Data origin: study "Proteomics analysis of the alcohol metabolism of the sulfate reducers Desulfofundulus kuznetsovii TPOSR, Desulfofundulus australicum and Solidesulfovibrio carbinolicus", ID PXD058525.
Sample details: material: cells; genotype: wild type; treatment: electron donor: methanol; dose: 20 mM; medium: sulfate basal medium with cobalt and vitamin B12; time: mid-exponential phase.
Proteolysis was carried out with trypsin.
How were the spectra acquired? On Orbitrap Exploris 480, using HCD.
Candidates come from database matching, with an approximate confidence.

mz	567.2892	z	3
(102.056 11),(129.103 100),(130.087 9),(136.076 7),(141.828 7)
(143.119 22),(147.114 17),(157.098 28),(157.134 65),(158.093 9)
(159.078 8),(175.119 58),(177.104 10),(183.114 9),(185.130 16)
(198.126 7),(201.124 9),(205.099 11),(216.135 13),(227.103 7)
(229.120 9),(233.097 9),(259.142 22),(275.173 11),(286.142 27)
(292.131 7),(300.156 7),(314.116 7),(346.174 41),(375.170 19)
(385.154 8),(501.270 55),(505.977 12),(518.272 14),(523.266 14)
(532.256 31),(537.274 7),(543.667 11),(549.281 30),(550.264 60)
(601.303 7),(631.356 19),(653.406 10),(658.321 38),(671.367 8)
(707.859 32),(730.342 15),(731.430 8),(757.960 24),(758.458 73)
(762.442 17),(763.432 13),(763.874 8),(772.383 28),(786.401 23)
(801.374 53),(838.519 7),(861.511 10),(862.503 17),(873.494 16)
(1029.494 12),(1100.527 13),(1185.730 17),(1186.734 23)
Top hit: IRESDEALDAVPEAGK (confidence 99%)
PTMs: none
Mass error: +2.0 ppm
Matched intensity: 25%
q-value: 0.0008
Order taken from the database: I1-D5, P12-E13, A14-G15
What each peak is:
- 102.056: immonium E
- 129.103: y1-H2O
- 130.087: y1-NH3
- 147.114: y1
- 275.173: y3
- 501.270: y5
- 601.303: b5
- 671.367: y7
- 730.342: b6
- 786.401: y8
- 801.374: b7
- 1029.494: b9
- 1100.527: b10